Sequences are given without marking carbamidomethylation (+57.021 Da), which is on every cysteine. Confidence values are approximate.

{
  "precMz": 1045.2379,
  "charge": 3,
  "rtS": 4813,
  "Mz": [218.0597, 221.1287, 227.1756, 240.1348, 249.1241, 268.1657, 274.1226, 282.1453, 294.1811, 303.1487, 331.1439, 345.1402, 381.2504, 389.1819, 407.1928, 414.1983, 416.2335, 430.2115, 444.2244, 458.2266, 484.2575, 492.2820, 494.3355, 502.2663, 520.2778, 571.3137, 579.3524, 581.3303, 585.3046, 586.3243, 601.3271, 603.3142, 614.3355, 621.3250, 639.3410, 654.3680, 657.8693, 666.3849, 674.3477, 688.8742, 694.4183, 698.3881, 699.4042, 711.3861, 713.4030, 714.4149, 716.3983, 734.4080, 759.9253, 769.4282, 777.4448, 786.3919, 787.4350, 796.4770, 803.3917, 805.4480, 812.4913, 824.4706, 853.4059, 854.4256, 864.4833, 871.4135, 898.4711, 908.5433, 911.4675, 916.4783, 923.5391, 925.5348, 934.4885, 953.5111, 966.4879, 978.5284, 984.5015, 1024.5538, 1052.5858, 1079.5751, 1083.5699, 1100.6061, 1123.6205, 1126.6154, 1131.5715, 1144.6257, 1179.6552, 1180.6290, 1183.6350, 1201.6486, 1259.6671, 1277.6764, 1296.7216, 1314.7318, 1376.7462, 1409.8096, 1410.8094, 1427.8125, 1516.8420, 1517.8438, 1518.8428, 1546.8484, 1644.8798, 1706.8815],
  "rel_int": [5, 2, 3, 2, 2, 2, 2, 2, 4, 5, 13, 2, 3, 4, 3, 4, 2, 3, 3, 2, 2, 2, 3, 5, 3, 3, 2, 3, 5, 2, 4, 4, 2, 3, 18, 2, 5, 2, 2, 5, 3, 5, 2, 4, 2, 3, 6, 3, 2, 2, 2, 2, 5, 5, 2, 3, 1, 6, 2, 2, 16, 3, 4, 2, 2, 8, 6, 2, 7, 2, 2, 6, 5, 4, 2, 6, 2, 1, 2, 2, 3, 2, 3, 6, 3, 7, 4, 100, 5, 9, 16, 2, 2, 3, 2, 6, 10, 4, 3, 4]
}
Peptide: TFGTITIAEPIGLICGIVPTTNPTSTAIFK
Conf.: 99%
Could also be: -
PTMs: only the fixed ones; Mass error: +4.4 ppm; Matched intensity: 71%; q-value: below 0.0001; Protein's organism: Photorhabdus laumondii
Peak identities:
* 294.1811 = y2
* 579.3524 = y5
* 666.3849 = y6
* 864.4833 = y8
* 978.5284 = y9
* 1079.5751 = y10
* 1180.6290 = y11
* 1277.6764 = y12
* 639.3410 = y12²⁺
* 1376.7462 = y13
* 688.8742 = y13²⁺
* 1546.8484 = y15
* 1706.8815 = y16
* 1100.6061 = y21²⁺
* 249.1241 = b2
* 407.1928 = b4
* 520.2778 = b5
* 621.3250 = b6
* 734.4080 = b7
* 805.4480 = b8
* 934.4885 = b9
* 1144.6257 = b11
* 1201.6486 = b12
* 1314.7318 = b13
* 1427.8125 = b14
* 1644.8798 = b16
* 1259.6671 = y12-H2O
* 389.1819 = b4-H2O
* 502.2663 = b5-H2O
* 603.3142 = b6-H2O
* 716.3983 = b7-H2O
* 787.4350 = b8-H2O
* 916.4783 = b9-H2O
* 1126.6154 = b11-H2O
* 1183.6350 = b12-H2O
* 1296.7216 = b13-H2O
* 1409.8096 = b14-H2O
* 221.1287 = a2
* 492.2820 = a5
* 777.4448 = a8
* 218.0597 = CG internal
* 227.1756 = LI internal
* 268.1657 = PIG internal
* 274.1226 = IC internal
* 331.1439 = ICG internal
* 381.2504 = PIGL internal
* 414.1983 = PTTN internal
* 430.2115 = CGIV internal
* 444.2244 = GLIC internal
* 458.2266 = PTSTA internal
* 494.3355 = PIGLI internal
* 571.3137 = PTSTAI internal
* 654.3680 = PIGLIC internal
* 1410.8094 = b14-H2O M+1

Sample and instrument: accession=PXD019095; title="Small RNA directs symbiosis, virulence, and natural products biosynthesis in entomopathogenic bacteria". The sample was taken from Photorhabdus laumondii. Digestion protease: trypsin. Data were collected on Q Exactive.